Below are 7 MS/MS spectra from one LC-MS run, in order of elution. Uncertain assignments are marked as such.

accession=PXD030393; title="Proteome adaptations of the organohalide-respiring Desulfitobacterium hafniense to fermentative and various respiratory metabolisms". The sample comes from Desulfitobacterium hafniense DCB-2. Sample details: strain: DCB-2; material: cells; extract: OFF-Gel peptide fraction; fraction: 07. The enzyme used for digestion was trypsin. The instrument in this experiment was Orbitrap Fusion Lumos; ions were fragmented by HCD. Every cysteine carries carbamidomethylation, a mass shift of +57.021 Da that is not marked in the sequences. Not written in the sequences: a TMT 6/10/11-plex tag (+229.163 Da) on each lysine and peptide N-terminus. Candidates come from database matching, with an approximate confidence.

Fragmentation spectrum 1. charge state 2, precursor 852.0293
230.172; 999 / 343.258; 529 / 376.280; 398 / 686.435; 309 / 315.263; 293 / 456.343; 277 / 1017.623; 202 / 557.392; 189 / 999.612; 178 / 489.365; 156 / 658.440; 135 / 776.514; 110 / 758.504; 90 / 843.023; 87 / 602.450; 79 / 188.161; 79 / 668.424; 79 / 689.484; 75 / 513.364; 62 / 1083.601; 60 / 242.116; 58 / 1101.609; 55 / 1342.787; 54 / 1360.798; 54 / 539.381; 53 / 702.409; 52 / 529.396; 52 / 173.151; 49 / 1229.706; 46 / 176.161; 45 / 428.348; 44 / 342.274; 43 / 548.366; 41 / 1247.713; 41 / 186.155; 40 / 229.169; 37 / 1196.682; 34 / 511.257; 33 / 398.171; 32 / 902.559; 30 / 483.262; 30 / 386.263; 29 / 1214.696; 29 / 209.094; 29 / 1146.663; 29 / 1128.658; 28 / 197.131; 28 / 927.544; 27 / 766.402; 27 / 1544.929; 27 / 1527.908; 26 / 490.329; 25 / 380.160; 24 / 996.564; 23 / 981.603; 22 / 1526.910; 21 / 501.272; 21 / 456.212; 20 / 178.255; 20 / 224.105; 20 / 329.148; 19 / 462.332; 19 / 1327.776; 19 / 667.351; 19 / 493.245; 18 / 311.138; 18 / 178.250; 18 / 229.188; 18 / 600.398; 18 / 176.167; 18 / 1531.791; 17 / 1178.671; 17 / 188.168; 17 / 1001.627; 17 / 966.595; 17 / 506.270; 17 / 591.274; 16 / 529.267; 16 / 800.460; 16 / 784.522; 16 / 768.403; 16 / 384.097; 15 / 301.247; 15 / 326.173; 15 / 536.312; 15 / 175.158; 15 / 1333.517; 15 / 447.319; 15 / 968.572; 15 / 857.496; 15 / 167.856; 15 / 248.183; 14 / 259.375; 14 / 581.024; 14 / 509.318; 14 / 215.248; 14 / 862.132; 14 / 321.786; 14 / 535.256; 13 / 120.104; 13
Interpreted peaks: 230.172: tag ion; 242.116: internal-P(ox)Q; 311.138: internal-P(ox)QS-H2O; 315.263: a1; 329.148: internal-P(ox)QS; 343.258: b1; 376.280: y1; 428.348: a2; 456.343: b2; 489.365: y2; 509.318: y7^2; 529.267: internal-P(ox)QSSL; 529.396: a3; 539.381: b3-H2O; 557.392: b3; 602.450: y3; 658.440: a4; 668.424: b4-H2O; 686.435: b4; 689.484: y4; 758.504: y5-H2O; 776.514: y5; 843.023: prec-H2O^2; 927.544: b6; 996.564: b7-H2O; 999.612: y7-H2O; 1017.623: y7; 1083.601: b8-H2O; 1101.609: b8; 1128.658: y8-H2O; 1146.663: y8; 1196.682: b9-H2O; 1214.696: b9; 1229.706: y9-H2O; 1247.713: y9; 1327.776: b10; 1342.787: y10-H2O; 1360.798: y10
First choice: ILTEP(ox)QSSLIK (confidence 70%)

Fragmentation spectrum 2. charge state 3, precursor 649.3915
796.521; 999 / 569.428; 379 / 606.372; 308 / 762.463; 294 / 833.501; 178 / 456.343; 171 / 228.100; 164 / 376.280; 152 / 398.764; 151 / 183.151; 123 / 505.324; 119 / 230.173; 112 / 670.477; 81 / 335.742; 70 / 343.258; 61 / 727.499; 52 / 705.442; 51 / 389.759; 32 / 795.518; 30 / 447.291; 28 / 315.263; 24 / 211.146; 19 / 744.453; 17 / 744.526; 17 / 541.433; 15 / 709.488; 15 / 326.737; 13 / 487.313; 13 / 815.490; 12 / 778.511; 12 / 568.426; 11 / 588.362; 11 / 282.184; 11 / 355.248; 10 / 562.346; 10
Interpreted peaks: 230.173: tag ion; 315.263: a1; 343.258: b1; 376.280: y1; 456.343: b2; 487.313: y2-H2O; 505.324: y2; 541.433: a3; 569.428: b3; 588.362: y3-H2O; 606.372: y3; 670.477: b4; 705.442: y4; 709.488: b5-H2O; 727.499: b5; 744.453: y5-H2O; 762.463: y5; 815.490: y6-H2O; 833.501: y6
First choice: ILITGCP(ox)LAGVTEK (confidence 75%)

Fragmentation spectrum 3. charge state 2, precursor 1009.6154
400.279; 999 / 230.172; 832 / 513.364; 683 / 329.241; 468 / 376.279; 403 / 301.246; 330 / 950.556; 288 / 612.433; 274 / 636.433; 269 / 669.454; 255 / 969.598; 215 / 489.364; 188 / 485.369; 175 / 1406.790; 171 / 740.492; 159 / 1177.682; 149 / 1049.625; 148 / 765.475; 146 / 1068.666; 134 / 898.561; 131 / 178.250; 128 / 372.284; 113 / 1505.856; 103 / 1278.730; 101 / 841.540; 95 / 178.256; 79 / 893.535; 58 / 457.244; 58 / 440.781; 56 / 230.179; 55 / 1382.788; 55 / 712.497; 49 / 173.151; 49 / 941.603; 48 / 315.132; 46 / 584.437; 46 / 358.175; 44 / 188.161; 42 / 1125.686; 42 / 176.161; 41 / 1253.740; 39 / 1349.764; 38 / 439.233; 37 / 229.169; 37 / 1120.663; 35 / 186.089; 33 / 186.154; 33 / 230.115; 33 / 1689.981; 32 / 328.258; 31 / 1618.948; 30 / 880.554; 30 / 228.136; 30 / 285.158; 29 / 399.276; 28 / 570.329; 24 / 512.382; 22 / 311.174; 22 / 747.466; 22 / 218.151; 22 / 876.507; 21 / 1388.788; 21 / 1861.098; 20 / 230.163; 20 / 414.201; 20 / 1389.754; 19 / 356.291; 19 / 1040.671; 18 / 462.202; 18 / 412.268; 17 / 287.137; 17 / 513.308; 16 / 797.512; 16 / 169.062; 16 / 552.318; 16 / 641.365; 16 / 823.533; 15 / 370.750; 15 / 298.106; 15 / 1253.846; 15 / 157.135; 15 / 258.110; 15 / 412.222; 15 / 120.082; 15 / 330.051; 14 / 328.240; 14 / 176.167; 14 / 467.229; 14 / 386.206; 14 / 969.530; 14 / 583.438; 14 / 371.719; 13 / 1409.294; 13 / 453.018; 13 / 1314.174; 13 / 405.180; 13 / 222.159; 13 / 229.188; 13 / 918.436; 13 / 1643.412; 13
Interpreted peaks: 120.082: imm. F; 186.089: internal-GQ; 228.136: internal-VGA; 230.115: internal-GAT; 230.172: tag ion; 258.110: internal-QE; 285.158: internal-VGQ; 287.137: internal-GATG; 301.246: a1; 315.132: internal-GQE; 329.241: b1; 372.284: a2; 376.279: y1; 400.279: b2; 405.180: internal-QEF; 414.201: internal-VGQE; 462.202: internal-GQEF; 485.369: a3; 489.364: y2; 513.364: b3; 552.318: y8-NH3^2; 584.437: a4; 612.433: b4; 636.433: y3; 669.454: b5; 712.497: a6; 740.492: b6; 747.466: y4-H2O; 765.475: y4; 823.533: b7-H2O; 841.540: b7; 876.507: y5-NH3; 880.554: b8-H2O; 893.535: y5; 898.561: b8; 941.603: a9; 950.556: y6; 969.598: b9; 1040.671: a10; 1049.625: y7; 1068.666: b10; 1120.663: y8; 1125.686: b11; 1177.682: y9; 1253.740: b12; 1278.730: y10; 1349.764: y11; 1382.788: b13; 1388.788: y12-H2O; 1389.754: y12-NH3; 1406.790: y12; 1505.856: y13; 1618.948: y14; 1689.981: y15
First choice: VAIVGATGAVGQEFLK (confidence 99%)
Monoisotopic mass: 2017.1978 Da; Order not shown by the fragments: none

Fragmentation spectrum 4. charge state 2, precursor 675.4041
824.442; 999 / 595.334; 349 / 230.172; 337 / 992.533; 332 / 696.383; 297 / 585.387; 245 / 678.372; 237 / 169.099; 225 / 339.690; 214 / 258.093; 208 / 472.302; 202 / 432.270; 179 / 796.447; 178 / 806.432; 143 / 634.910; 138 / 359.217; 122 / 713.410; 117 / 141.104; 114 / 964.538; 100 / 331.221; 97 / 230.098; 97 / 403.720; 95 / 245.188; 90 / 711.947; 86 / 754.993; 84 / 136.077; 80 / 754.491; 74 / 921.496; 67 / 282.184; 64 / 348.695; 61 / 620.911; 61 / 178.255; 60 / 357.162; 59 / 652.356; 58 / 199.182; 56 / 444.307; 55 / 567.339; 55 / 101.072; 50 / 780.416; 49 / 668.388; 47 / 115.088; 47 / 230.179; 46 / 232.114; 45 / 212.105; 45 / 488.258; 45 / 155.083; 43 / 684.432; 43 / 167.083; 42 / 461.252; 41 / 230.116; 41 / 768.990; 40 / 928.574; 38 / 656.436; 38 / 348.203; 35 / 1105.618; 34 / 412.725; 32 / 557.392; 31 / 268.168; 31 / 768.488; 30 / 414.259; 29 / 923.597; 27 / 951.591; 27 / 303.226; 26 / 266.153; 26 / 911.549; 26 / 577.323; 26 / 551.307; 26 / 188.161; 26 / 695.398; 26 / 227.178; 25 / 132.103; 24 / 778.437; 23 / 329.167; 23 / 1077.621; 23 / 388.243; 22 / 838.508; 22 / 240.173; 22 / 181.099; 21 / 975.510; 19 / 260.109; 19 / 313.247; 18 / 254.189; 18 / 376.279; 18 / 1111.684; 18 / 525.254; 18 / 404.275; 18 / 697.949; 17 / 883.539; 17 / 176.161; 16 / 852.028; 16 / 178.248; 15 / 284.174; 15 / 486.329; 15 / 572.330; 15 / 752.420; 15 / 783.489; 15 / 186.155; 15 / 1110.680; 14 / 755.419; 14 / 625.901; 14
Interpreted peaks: 101.072: imm. Q; 132.103: y1; 136.077: imm. Y; 227.178: y2-H2O; 230.172: tag ion; 245.188: y2; 282.184: internal-PAI; 303.226: a1; 331.221: b1; 404.275: a2; 414.259: b2-H2O; 432.270: b2; 567.339: a3; 577.323: b3-H2O; 595.334: b3; 668.388: a4; 678.372: b4-H2O; 696.383: b4; 796.447: a5; 806.432: b5-H2O; 824.442: b5; 921.496: b6; 964.538: a7; 975.510: b7-NH3; 992.533: b7; 1077.621: a8; 1105.618: b8
First choice: TTYTQPAILL (confidence 99%)
Monoisotopic mass: 1348.7805 Da; Order not shown by the fragments: none

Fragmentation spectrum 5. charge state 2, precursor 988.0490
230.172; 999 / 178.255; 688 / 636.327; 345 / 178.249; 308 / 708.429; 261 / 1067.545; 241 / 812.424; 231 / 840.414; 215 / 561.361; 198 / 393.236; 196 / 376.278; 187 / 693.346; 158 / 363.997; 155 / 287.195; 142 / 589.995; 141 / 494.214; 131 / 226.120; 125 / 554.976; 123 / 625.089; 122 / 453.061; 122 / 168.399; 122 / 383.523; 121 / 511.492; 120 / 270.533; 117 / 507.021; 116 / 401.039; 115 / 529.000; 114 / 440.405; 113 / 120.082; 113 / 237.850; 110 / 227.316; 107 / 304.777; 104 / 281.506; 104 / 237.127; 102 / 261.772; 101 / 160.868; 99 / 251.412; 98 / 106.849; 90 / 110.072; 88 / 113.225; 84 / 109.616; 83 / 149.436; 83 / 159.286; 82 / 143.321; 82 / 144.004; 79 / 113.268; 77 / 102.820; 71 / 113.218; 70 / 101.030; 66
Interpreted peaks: 120.082: imm. F; 230.172: tag ion; 376.278: y1; 393.236: b1; 561.361: y3; 636.327: b3; 693.346: b4; 708.429: y4; 812.424: a5; 840.414: b5; 1067.545: b7
First choice: YQN(deam)GFINSIFGQK (confidence 85%) / YQ(deam)NGFINSIFGQK (confidence 15%)
Localization is not certain.
Monoisotopic mass: 1974.0617 Da; Order not shown by the fragments: Q2-N3, I6-N7, S8-I9, G11-Q12

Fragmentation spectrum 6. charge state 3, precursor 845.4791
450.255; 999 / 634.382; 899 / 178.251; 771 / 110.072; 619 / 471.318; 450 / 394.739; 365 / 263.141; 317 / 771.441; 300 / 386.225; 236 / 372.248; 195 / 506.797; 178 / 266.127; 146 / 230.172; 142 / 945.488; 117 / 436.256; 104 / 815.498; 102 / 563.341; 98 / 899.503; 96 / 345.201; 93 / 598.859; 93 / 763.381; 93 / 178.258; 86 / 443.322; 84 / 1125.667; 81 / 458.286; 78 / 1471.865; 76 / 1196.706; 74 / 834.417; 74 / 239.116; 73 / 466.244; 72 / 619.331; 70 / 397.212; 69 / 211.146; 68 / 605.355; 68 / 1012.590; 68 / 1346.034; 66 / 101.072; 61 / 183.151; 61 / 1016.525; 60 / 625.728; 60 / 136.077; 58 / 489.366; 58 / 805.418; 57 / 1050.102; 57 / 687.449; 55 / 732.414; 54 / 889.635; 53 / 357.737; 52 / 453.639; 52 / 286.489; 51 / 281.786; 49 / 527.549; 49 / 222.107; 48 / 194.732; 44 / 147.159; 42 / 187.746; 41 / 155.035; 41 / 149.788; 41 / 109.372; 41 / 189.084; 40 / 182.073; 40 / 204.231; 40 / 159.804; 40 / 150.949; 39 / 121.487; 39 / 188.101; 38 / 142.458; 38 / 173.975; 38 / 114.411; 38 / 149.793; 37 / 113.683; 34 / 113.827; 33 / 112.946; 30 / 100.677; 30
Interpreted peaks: 101.072: imm. Q; 110.072: imm. H; 136.077: imm. Y; 183.151: internal-PL-CO; 211.146: internal-PL; 230.172: tag ion; 239.116: internal-TH; 263.141: y2; 266.127: internal-HQ; 372.248: b2; 386.225: b5^2; 397.212: internal-PLAD; 443.322: a3; 450.255: b6^2; 466.244: internal-THQV; 471.318: b3; 506.797: b7^2; 563.341: b8^2; 598.859: b9^2; 634.382: b4; 771.441: b5; 899.503: b6; 1012.590: b7; 1125.667: b8; 1196.706: b9
First choice: AAVYHQLLAPLADTHQVTLPF (confidence 90%)
Monoisotopic mass: 2533.3896 Da; Order not shown by the fragments: A1-A2, P10-L19, P20-F21

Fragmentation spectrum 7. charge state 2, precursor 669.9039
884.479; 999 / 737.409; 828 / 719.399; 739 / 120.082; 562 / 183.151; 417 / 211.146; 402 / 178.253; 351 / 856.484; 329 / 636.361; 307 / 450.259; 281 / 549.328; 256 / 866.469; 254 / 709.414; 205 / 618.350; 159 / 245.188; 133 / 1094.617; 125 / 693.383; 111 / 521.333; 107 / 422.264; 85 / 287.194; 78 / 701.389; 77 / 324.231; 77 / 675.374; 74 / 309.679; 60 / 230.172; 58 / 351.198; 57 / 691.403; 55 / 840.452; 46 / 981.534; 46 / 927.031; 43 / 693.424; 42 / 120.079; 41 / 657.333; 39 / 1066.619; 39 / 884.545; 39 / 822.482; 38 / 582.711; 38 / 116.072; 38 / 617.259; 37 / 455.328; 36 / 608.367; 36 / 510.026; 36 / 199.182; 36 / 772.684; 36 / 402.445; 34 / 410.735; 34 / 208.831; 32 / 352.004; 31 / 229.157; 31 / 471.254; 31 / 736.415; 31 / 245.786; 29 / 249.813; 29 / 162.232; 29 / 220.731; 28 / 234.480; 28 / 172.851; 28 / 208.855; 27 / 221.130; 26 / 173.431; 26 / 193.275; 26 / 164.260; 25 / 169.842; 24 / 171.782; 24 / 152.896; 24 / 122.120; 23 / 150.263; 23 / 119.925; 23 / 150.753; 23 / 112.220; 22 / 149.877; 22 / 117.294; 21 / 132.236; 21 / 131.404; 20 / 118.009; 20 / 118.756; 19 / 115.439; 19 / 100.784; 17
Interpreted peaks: 120.082: imm. F; 183.151: internal-PL-CO; 211.146: internal-PL; 230.172: tag ion; 245.188: y2; 287.194: b1; 324.231: internal-PLL; 422.264: a2; 450.259: b2; 455.328: y4; 521.333: a3; 549.328: b3; 608.367: a4; 618.350: b4-H2O; 636.361: b4; 709.414: a5; 719.399: b5-H2O; 737.409: b5; 856.484: a6; 866.469: b6-H2O; 884.479: b6; 981.534: b7; 1066.619: a8; 1094.617: b8
First choice: GYVSTFPLLL (confidence 99%)
Monoisotopic mass: 1337.7798 Da; Order not shown by the fragments: none